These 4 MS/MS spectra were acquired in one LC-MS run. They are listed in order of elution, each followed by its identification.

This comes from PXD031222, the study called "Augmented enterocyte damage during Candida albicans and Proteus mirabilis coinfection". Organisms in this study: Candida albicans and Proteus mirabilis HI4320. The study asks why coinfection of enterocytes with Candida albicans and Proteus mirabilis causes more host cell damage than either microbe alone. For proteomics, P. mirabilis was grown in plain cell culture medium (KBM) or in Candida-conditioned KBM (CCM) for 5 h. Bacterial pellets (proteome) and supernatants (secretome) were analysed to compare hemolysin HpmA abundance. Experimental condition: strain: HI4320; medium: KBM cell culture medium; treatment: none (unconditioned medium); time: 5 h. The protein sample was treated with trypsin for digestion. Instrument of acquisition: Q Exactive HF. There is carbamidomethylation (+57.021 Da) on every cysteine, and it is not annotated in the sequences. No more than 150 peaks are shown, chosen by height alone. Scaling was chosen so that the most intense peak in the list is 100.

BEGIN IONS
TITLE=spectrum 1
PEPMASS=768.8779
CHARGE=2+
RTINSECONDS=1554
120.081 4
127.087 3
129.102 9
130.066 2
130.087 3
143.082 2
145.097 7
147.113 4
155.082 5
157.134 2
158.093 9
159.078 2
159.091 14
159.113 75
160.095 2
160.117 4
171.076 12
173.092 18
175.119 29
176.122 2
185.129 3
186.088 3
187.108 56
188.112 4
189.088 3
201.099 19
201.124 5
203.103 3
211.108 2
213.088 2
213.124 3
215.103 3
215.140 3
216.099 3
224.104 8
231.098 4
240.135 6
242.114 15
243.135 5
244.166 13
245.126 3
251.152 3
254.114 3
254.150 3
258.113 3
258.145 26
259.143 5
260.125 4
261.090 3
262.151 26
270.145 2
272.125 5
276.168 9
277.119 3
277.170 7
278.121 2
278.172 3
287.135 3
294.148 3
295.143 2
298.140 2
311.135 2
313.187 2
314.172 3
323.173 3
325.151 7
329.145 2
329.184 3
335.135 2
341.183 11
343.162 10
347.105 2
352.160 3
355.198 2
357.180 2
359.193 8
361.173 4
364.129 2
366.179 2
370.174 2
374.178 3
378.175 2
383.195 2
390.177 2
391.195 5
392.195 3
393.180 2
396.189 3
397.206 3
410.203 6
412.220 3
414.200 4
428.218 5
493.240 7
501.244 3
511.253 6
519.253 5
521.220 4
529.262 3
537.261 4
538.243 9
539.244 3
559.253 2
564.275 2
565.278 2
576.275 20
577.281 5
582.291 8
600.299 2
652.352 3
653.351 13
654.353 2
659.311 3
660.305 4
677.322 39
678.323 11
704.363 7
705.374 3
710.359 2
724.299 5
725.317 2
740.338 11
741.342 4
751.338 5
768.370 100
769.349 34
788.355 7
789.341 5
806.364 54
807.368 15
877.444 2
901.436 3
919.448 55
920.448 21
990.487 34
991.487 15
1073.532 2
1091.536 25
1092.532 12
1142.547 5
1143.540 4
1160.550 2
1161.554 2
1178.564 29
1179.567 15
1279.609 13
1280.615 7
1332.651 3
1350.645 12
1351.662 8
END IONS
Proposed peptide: SVATSTAIETGQESR (confidence 0.99)
Identified fragments: internal AT-CO = 145.097, internal AT-H2O = 155.082, internal AI-CO = 157.134, y1-NH3 = 158.093, internal TG = 159.078, a2 = 159.113, a2 iso1 = 160.117, internal TS-H2O = 171.076, internal AT = 173.092, y1 = 175.119, y1 iso1 = 176.122, internal AI = 185.129, internal GQ = 186.088, b2 = 187.108, b2 iso1 = 188.112, internal TS = 189.088, internal ET-CO = 203.103, internal ET-H2O = 213.088, internal IE-CO = 215.140, internal ET = 231.098, b3-H2O = 240.135, internal ATS-H2O = 242.114, internal IE = 243.135, y2-NH3 = 245.126, b3 = 258.145, internal ATS = 260.125, y2 = 262.151, internal TGQ = 287.135, internal AIE = 314.172, b4-H2O = 341.183, b4 = 359.193, internal ATST = 361.173, y3 = 391.195, b5-H2O = 428.218, y4-H2O = 501.244, y4 = 519.253, b6-H2O = 529.262, y10-H2O²⁺ = 537.261, y5-NH3 = 559.253, y5 = 576.275, y5 iso1 = 577.281, b7-H2O = 600.299, y6-H2O = 659.311, y6 = 677.322, y6 iso1 = 678.323, y7-H2O = 788.355, y7-NH3 = 789.341, y7 = 806.364, y7 iso1 = 807.368, y8-H2O = 901.436, y8 = 919.448, y8 iso1 = 920.448, y9 = 990.487, y9 iso1 = 991.487, y10-H2O = 1073.532, y10 = 1091.536, y10 iso1 = 1092.532, y11-H2O = 1160.550, y11-H2O iso1 = 1161.554, y11 = 1178.564, y11 iso1 = 1179.567, y12 = 1279.609, y12 iso1 = 1280.615, y13-H2O = 1332.651, y13 = 1350.645

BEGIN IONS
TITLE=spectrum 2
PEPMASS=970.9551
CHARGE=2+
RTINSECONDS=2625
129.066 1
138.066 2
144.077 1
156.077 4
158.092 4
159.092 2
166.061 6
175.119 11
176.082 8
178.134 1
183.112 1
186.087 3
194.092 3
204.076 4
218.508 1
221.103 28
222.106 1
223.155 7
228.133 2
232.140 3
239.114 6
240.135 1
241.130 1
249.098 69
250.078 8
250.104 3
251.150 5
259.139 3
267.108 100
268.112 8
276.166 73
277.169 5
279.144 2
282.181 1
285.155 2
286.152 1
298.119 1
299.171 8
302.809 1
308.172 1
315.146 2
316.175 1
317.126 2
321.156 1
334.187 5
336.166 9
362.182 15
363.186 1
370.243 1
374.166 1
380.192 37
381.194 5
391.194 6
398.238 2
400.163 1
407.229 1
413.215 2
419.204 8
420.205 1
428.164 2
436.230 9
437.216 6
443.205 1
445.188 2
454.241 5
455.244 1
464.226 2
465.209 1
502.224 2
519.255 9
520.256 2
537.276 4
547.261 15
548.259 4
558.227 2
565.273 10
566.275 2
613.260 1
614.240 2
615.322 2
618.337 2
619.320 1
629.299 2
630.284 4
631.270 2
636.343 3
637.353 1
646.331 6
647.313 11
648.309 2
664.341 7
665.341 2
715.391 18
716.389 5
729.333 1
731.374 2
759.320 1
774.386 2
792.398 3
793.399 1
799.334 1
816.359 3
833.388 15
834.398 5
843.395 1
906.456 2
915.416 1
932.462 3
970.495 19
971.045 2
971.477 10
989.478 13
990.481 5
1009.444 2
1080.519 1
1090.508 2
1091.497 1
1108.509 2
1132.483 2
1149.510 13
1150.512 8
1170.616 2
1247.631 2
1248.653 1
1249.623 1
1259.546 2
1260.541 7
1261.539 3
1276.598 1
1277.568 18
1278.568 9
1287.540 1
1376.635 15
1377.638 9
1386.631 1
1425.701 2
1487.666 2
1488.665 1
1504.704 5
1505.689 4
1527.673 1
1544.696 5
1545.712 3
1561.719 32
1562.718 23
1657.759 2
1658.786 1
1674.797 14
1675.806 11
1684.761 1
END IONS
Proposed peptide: EHIGQVQCGVWQQDTR (confidence 0.99)
Identified fragments: y1-NH3 = 158.092, imm W = 159.092, y1 = 175.119, internal GQ = 186.087, internal HI-CO = 223.155, internal QV = 228.133, a2 = 239.114, b2-H2O = 249.098, b2-H2O iso1 = 250.104, internal HI = 251.150, y2-NH3 = 259.139, b2 = 267.108, b2 iso1 = 268.112, y2 = 276.166, y2 iso1 = 277.169, internal GQV = 285.155, internal VW = 286.152, internal IGQ = 299.171, internal HIG = 308.172, internal WQ = 315.146, internal CGV = 317.126, b3-H2O = 362.182, b3-H2O iso1 = 363.186, y3-NH3 = 374.166, b3 = 380.192, b3 iso1 = 381.194, y3 = 391.194, internal IGQV = 398.238, internal GQVQ = 413.215, b4-H2O = 419.204, b4-H2O iso1 = 420.205, internal HIGQ = 436.230, b4 = 437.216, internal WQQ = 443.205, internal VQCG = 445.188, y4-NH3 = 502.224, y4 = 519.255, y4 iso1 = 520.256, a5 = 537.276, b5-H2O = 547.261, internal WQQD = 558.227, b5 = 565.273, b5 iso1 = 566.275, y5-H2O = 629.299, y5-NH3 = 630.284, a6 = 636.343, b6-H2O = 646.331, y5 = 647.313, b6 = 664.341, b6 iso1 = 665.341, b7-H2O = 774.386, b7 = 792.398, b7 iso1 = 793.399, y6-NH3 = 816.359, y6 = 833.388, y6 iso1 = 834.398, y7 = 932.462, y8 = 989.478, y8 iso1 = 990.481, b9 = 1009.444, a10 = 1080.519, b10-H2O = 1090.508, b10-NH3 = 1091.497, b10 = 1108.509, y9-NH3 = 1132.483, y9 = 1149.510, y9 iso1 = 1150.512, y10-H2O = 1259.546, y10-NH3 = 1260.541, y10-NH3 iso1 = 1261.539, b11-H2O = 1276.598, y10 = 1277.568, y10 iso1 = 1278.568, y11 = 1376.635, y11 iso1 = 1377.638, y12-NH3 = 1487.666, y12-NH3 iso1 = 1488.665, y12 = 1504.704, y13-NH3 = 1544.696, y13-NH3 iso1 = 1545.712, y13 = 1561.719, y13 iso1 = 1562.718, y14-NH3 = 1657.759, y14 = 1674.797, y14 iso1 = 1675.806

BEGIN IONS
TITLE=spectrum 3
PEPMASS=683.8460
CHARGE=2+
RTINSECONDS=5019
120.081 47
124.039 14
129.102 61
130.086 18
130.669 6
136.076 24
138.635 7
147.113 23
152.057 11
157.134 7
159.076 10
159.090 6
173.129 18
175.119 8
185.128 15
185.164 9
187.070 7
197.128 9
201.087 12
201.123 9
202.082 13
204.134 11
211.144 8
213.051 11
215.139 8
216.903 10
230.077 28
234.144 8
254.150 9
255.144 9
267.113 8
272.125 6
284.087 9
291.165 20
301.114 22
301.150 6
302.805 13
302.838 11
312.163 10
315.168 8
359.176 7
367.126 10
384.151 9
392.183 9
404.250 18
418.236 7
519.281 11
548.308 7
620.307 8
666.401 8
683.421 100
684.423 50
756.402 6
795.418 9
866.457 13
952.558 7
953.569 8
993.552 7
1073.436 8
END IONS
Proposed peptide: NDATVALYDLSGK (confidence 0.99)
Identified fragments: y1-H2O = 129.102, y1-NH3 = 130.086, imm Y = 136.076, y1 = 147.113, a2 = 202.082, y2 = 204.134, b2-NH3 = 213.051, b2 = 230.077, b3-NH3 = 284.087, y3 = 291.165, b3 = 301.114, b4-H2O = 384.151, internal LYD = 392.183, y4 = 404.250, y5 = 519.281, y7 = 795.418, y8 = 866.457

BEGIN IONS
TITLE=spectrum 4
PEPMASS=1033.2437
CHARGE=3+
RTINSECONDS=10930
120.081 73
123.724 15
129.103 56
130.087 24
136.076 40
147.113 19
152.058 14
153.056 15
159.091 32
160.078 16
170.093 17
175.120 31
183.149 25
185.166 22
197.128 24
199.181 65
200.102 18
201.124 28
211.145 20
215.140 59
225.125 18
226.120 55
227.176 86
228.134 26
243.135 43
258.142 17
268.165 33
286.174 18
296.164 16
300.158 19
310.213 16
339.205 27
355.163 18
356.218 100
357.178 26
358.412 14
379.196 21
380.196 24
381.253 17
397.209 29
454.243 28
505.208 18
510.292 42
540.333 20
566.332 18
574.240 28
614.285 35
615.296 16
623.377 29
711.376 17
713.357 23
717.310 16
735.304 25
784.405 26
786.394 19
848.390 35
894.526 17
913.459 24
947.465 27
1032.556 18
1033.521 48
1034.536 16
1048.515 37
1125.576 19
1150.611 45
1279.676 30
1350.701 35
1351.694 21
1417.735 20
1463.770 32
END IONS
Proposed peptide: IIEIATIVTDPQLNILAEGPVIAVHQSDK (confidence 0.90)
Identified fragments: y1-H2O = 129.103, y1-NH3 = 130.087, y1 = 147.113, a2 = 199.181, b2 = 227.176, internal IAT-H2O = 268.165, internal IAT = 286.174, internal PVI = 310.213, internal PQL = 339.205, internal AEGP = 355.163, b3 = 356.218, y6²⁺ = 357.178, b5 = 540.333, internal PQLNI = 566.332, y5 = 614.285, b6-H2O = 623.377, y6 = 713.357, y7 = 784.405, y11 = 1150.611, y12 = 1279.676, y13 = 1350.701, y13 iso1 = 1351.694, y14 = 1463.770